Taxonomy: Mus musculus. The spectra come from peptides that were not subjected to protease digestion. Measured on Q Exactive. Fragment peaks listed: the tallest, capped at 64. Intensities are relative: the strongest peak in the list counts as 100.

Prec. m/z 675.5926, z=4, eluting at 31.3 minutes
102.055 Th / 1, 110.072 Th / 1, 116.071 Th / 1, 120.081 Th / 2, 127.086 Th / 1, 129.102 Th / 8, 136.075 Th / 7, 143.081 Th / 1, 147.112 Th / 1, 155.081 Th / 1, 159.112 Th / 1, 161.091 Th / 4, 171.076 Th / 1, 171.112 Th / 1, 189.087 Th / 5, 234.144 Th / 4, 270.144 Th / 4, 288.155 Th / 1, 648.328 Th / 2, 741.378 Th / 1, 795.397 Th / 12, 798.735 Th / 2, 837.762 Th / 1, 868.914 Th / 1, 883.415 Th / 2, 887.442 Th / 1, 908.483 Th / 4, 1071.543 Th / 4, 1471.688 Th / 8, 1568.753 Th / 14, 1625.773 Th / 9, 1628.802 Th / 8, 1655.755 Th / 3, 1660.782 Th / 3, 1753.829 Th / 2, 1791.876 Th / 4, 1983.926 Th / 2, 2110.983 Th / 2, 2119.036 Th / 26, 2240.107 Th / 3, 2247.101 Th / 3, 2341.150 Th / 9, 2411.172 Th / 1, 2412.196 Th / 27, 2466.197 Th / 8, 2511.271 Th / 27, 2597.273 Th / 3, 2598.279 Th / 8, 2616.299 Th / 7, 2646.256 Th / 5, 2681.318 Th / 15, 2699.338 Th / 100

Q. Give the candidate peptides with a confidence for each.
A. TSVATKKTEQGPPSSEYIFERESK
Est. probability: 99%

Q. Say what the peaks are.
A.
prec 2699.34
y21 2412.20
y22 2511.27
y13 1568.75
y6 795.40
y20 2341.15
y14 1625.77
y12 1471.69
b22 2466.20
y1-H2O 129.10
b16 1628.80
y23 2598.28
imm. Y 136.08
b2 189.09
b3-H2O 270.14
y8 1071.54
a2 161.09
b17 1791.88
y7 908.48
y2 234.14
y19 2240.11
y5 648.33
y15 1753.83
y17 1983.93
imm. F 120.08
b3 288.16
imm. E 102.06
b15-H2O^2 741.38
y22^3 837.76
b2-H2O 171.08
b17-H2O^2 887.44
internal-GP 155.08
internal-VA 171.11
internal-GP-CO 127.09
y1 147.11
y15-NH3^2 868.91

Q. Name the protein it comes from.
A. Ornithine aminotransferase, mitochondrial (Oat, P29758), residues 26 to 49.

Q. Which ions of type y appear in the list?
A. y1, y2, y5, y6, y7, y8, y12, y13, y14, y15, y17, y19, y20, y21, y22 and y23.